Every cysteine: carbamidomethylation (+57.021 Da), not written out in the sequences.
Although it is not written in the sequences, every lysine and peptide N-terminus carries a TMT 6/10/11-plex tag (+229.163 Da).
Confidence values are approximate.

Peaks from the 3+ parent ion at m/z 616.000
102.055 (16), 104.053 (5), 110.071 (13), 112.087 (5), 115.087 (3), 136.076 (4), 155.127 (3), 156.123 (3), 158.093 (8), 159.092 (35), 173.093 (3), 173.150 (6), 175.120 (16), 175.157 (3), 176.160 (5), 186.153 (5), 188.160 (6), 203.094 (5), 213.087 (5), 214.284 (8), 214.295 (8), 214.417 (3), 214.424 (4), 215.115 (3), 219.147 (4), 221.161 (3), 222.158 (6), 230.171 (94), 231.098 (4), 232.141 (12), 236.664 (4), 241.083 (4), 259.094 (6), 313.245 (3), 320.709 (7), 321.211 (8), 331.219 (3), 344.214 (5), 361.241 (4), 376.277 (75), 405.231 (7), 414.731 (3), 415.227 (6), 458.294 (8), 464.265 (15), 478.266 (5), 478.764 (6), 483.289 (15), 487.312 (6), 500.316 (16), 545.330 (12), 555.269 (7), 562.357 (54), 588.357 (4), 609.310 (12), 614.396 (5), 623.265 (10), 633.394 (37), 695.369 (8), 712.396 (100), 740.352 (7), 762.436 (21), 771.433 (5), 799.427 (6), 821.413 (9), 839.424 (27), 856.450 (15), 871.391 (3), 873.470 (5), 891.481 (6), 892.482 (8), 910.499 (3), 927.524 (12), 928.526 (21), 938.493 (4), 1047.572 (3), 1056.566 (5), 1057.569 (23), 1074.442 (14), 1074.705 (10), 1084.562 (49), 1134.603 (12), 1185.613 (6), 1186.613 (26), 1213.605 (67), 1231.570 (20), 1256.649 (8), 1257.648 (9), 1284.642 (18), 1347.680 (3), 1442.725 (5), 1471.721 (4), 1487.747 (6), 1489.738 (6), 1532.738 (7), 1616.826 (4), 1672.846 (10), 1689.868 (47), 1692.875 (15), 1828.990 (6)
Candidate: NRPDSGVEEAWK
Assignment confidence: very high
Calculated mass: 1844.9787 Da | Matched intensity: 60% | Bond coverage: 10 of 11 | Protein: Periplakin (PPL, O60437) | Organism: Homo sapiens | Neutral mass: 1844.978 Da
Labelled peaks: Imm-E = 102.055 | Imm-R-NH3 = 112.087 | Imm-W = 159.092 | internal-PD = 213.087 | intact tag = 230.171 | internal-EE-CO = 231.098 | internal-EE-H2O = 241.083 | internal-EE = 259.094 | b_1 = 344.214 | y_1 = 376.277 | b_7^2+ = 478.266 | b_7^2+ isotope = 478.764 | b_2-NH3 = 483.289 | b_2 = 500.316 | y_2-NH3 = 545.330 | y_2 = 562.357 | y_3 = 633.394 | b_4-NH3 = 695.369 | b_4 = 712.396 | y_4 = 762.436 | a_5 = 771.433 | b_5 = 799.427 | b_6-NH3 = 839.424 | b_6 = 856.450 | y_5-H2O = 873.470 | y_5 = 891.481 | b_7-NH3 = 938.493 | y_7 = 1047.572 | a_8 = 1056.566 | b_8 = 1084.562 | y_8 = 1134.603 | a_9 = 1185.613 | b_9 = 1213.605 | a_10 = 1256.649 | a_10 isotope = 1257.648 | b_10 = 1284.642

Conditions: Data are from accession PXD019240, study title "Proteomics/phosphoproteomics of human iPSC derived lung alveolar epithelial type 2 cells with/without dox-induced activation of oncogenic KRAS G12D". This one is from Homo sapiens. Sample conditions: strain: iPSC line with NKX2-1 GFP and SFTPC tdTomato reporters; material: iPSC-derived alveolar epithelial type 2 cells; genotype: doxycycline-inducible KRAS G12D in AAVS1; extract: whole proteome; tmt mix: doxycycline vs vehicle. The proteins had been digested by trypsin. The instrument used was Q Exactive HF-X. Fragments with a clear isotope pattern were recalculated as singly charged ions.